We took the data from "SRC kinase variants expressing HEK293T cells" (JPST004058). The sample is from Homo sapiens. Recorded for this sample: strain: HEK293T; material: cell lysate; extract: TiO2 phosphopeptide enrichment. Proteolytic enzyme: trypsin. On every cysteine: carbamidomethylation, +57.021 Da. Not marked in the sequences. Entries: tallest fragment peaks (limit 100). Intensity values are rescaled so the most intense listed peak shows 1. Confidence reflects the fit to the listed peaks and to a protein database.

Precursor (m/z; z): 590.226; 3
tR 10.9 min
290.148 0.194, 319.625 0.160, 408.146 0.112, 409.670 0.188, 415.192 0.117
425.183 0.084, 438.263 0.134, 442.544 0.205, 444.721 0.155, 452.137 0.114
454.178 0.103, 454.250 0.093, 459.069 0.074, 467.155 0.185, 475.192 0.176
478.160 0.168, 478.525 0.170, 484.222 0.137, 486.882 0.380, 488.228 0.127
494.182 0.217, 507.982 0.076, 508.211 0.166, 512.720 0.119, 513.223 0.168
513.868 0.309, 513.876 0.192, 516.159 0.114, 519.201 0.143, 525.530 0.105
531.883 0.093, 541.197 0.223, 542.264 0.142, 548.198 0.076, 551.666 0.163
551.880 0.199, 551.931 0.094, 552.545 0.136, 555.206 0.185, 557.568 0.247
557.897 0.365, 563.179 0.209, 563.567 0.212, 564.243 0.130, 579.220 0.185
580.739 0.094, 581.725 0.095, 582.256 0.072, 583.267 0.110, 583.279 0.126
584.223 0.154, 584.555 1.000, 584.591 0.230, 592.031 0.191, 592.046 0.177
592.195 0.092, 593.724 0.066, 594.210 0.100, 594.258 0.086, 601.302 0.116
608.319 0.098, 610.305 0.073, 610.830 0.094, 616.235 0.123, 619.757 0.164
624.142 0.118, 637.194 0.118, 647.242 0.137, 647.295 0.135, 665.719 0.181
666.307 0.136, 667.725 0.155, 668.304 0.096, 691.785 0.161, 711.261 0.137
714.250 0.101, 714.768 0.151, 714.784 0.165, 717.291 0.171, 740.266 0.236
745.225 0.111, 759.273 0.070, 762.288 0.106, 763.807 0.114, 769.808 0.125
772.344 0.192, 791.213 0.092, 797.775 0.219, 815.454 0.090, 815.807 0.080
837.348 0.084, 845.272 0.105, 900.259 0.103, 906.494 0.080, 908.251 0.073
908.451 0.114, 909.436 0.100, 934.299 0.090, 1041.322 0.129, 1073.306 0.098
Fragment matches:
m/z 290.148: y2 +DR
m/z 582.256: y4 +YE
m/z 484.222: y8²⁺
m/z 512.720: y9²⁺ +G
m/z 769.808: y12²⁺ +DY(+79.97)R
m/z 551.880: y13³⁺ +D
m/z 745.225: b5
m/z 516.159: b9²⁺
m/z 594.210: b10²⁺ +R
m/z 740.266: b12²⁺ +YE
m/z 797.775: b13²⁺ +D
m/z 564.243: y4-H2O
m/z 557.568: parent-H3PO4³⁺
m/z 584.223: parent-H2O³⁺
m/z 584.555: parent-NH3³⁺
m/z 557.897: parent-H3PO4³⁺ M+1
Plausible peptides:
1. DDDY(+79.97)RGGGDRYEDR, probability 99%
Modified residues: phosphorylation on Y4
Chemical formula: C67H98N23O32P
Calculated mass: 1767.6486 Da
Matched intensity: 24%
Bond coverage: 8 of 13
Organism: Homo sapiens
Observed mass: 1767.656 Da